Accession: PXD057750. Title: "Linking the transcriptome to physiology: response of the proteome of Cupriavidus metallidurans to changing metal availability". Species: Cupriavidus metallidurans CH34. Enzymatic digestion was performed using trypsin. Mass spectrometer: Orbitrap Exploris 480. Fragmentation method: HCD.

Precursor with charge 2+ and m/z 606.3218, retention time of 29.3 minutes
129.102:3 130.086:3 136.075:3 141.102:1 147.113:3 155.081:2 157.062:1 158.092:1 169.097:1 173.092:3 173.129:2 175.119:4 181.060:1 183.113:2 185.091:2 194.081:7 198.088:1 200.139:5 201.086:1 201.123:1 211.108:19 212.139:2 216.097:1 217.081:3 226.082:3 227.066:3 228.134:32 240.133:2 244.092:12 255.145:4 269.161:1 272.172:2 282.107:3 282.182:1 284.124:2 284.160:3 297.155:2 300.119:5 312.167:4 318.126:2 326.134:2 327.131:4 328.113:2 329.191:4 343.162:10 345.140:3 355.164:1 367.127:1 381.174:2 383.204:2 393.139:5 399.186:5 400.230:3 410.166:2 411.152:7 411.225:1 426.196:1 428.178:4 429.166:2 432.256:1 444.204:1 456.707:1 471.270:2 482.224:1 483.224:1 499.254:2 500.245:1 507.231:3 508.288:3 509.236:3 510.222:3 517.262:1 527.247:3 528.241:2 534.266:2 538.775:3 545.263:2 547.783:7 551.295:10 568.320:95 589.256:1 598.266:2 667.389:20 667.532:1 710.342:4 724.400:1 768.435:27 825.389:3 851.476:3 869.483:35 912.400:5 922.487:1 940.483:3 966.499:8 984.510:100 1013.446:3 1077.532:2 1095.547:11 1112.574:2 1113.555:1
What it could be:
1) VQDTTVPAAGPR 0.99
Precursor mass error: -1.3 ppm
Matched intensity: 77%
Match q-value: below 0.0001
Labelled peaks: 175.119 is y1 +R, 272.172 is y2 +P, 329.191 is y3 +G, 400.230 is y4 +A, 471.270 is y5 +A, 568.320 is y6 +P, 667.389 is y7 +V, 768.435 is y8 +T, 869.483 is y9 +T, 984.510 is y10 +D, 1112.574 is y11 +Q, 228.134 is b2 +VQ, 343.162 is b3 +D, 444.204 is b4 +T, 545.263 is b5 +T, 940.483 is b10, 158.092 is y1-NH3, 255.145 is y2-NH3, 312.167 is y3-NH3, 383.204 is y4-NH3, 551.295 is y6-NH3, 851.476 is y9-H2O, 966.499 is y10-H2O, 1095.547 is y11-NH3, 547.783 is y11-H2O²⁺, 211.108 is b2-NH3, 326.134 is b3-NH3, 426.196 is b4-H2O, 527.247 is b5-H2O, 200.139 is a2, 517.262 is a5, 141.102 is internal-PA-CO, 155.081 is internal-GP, 169.097 is internal-PA, 173.129 is internal-TV-CO, 183.113 is internal-TV-H2O, 201.123 is internal-TV, 216.097 is internal-QD-CO, 217.081 is internal-DT, 240.133 is internal-PAA, 244.092 is internal-QD, 297.155 is internal-PAAG, 327.131 is internal-QDT-H2O, 345.140 is internal-QDT